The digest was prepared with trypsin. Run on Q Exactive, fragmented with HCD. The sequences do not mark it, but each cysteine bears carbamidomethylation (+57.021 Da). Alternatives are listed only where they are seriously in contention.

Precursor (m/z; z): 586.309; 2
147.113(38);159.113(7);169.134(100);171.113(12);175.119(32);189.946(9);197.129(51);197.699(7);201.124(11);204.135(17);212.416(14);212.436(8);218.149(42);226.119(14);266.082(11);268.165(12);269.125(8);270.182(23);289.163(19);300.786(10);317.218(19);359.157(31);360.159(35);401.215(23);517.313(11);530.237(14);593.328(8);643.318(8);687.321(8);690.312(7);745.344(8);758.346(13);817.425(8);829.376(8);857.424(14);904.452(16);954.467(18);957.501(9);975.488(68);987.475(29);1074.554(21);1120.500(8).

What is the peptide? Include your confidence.
PVASSHFIDAK [very high, 99%]

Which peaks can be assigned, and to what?
| m/z | ion |
|---|---|
| 169.134 | a2 |
| 975.488 | y9 |
| 197.129 | b2 |
| 218.149 | y2 |
| 147.113 | y1 |
| 1074.554 | y10 |
| 954.467 | b9 |
| 904.452 | y8 |
| 268.165 | b3 |
| 171.113 | internal VA |
| 201.124 | y2-NH3 |
| 593.328 | y5 |
| 817.425 | y7 |

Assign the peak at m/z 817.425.
That peak, m/z 817.425, is y7: the last 7 residues (SHFIDAK), charge 1+.